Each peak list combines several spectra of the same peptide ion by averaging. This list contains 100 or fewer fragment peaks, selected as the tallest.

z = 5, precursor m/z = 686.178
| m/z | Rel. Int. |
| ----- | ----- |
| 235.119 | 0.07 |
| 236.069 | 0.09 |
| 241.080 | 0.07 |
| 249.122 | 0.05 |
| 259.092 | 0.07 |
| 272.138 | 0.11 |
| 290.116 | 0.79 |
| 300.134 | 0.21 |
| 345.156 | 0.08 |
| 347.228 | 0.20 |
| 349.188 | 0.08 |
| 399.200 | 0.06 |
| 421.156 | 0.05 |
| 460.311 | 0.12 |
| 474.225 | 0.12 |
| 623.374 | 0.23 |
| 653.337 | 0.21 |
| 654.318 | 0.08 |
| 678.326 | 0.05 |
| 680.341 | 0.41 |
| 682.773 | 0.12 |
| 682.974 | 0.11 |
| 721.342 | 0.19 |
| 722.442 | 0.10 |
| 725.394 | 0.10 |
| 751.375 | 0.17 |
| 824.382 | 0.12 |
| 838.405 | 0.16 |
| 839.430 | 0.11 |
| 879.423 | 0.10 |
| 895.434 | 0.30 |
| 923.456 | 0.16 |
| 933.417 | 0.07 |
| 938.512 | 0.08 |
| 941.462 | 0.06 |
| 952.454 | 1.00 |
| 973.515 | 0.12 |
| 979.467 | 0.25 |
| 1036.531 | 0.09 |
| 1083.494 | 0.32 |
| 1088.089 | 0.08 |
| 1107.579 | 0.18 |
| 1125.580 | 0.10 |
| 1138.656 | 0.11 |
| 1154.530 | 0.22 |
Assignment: EEIERGQVLAKPGTIKPHTKFESEVYILSK
Reliability: 90%
Lower-ranked matches: none in contention
Modifications: none | Chemical formula: C155H252N40O47 | Explained intensity: 27%
Fragment assignments: 623.374 -> y5, 347.228 -> y3, 1107.579 -> b10-H2O, 923.456 -> b8-H2O, 824.382 -> b7-H2O, 682.773 -> parent-NH3^5, 460.311 -> y4, 682.974 -> parent-NH3^5 M+1, 839.430 -> y14^2, 722.442 -> y6, 1125.580 -> b10, 725.394 -> y19^3, 1036.531 -> b9-H2O, 938.512 -> y8, 241.080 -> b2-H2O, 259.092 -> b2, 941.462 -> b8

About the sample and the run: This sample is of Escherichia coli origin. The technique used to fragment the peptides was HCD.